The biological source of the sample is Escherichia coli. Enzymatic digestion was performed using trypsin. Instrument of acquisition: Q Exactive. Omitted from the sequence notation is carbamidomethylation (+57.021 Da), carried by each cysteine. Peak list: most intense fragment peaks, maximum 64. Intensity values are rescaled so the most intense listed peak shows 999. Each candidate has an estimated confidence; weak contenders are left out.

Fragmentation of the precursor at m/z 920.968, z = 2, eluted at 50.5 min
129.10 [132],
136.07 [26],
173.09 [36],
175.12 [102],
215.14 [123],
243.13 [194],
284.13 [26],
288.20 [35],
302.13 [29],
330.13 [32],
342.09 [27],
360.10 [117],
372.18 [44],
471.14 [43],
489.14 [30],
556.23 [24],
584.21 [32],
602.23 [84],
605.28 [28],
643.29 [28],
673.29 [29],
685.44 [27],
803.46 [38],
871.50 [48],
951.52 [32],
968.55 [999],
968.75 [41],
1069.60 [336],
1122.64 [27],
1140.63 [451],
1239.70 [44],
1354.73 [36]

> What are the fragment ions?
173.09 (AT internal) | 175.12 (y1) | 215.14 (a2) | 243.13 (b2) | 284.13 (PGE internal) | 288.20 (y2) | 330.13 (DDV internal) | 342.09 (EDD-H2O internal) | 360.10 (EDD internal) | 372.18 (b3) | 489.14 (EEDD internal) | 584.21 (b5-H2O) | 602.23 (b5) | 685.44 (y6) | 871.50 (y8) | 951.52 (y9-NH3) | 968.55 (y9) | 1069.60 (y10) | 1122.64 (y11-H2O) | 1140.63 (y11) | 1239.70 (y12) | 1354.73 (y13)

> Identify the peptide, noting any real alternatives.
LEEDDVATPGEGQVLLR (prob. 0.99)

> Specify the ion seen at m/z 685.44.
For m/z 685.44, the assignment is y6: the last 6 residues (GQVLLR), charge 1+.

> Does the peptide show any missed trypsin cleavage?
Count: 0.

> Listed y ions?
y1, y2, y6, y8, y9, y10, y11, y12 and y13.